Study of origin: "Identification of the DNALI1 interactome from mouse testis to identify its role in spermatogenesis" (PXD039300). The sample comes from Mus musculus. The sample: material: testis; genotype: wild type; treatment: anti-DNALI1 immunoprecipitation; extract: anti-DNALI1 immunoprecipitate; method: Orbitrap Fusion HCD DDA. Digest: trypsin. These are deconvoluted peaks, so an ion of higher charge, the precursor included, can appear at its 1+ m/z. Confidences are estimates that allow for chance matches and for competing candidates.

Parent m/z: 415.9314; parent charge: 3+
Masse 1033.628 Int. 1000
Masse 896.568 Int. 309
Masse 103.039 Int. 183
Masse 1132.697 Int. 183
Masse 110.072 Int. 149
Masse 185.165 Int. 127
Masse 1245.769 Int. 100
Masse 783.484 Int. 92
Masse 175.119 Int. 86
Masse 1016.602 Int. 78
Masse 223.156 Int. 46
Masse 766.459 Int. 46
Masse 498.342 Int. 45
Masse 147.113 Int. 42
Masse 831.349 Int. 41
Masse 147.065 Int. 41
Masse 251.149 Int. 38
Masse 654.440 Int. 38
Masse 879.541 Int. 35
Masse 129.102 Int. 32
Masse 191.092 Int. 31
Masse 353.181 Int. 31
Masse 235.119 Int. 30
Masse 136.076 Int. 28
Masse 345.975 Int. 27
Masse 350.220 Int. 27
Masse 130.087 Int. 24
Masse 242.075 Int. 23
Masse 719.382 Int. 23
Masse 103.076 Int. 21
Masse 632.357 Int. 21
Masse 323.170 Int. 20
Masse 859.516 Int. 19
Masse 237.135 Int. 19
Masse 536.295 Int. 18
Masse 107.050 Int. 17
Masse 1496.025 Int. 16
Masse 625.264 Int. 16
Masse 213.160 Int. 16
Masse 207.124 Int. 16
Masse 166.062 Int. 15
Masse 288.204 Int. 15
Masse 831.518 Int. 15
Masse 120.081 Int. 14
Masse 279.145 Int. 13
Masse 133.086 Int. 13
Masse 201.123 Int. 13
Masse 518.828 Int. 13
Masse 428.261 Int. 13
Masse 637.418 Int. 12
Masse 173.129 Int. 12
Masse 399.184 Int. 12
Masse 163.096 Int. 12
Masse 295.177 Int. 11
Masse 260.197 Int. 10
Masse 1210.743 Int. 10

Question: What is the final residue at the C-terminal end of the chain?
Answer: It is arginine (R).

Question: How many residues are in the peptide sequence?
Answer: Residue count: 10.

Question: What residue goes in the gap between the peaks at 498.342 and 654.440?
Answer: The spacing comes out at 156.098. That corresponds to arginine (R), residue mass 156.101.

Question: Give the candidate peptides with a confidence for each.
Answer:
1. LVHIERPILR - 0.99

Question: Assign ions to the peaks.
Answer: 110.072 immonium H; 175.119 y(1); 185.165 a(2); 213.160 b(2); 223.156 internal-HI-CO; 237.135 internal-VH; 251.149 internal-HI; 288.204 y(2); 350.220 b(3); 498.342 y(4); 536.295 internal-HIER; 637.418 y(5)-NH3; 654.440 y(5); 766.459 y(6)-NH3; 783.484 y(6); 879.541 y(7)-NH3; 896.568 y(7); 1016.602 y(8)-NH3; 1033.628 y(8); 1132.697 y(9)

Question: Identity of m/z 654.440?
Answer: What appears at m/z 654.440 is y(5), namely the last 5 residues (RPILR), charge 1+.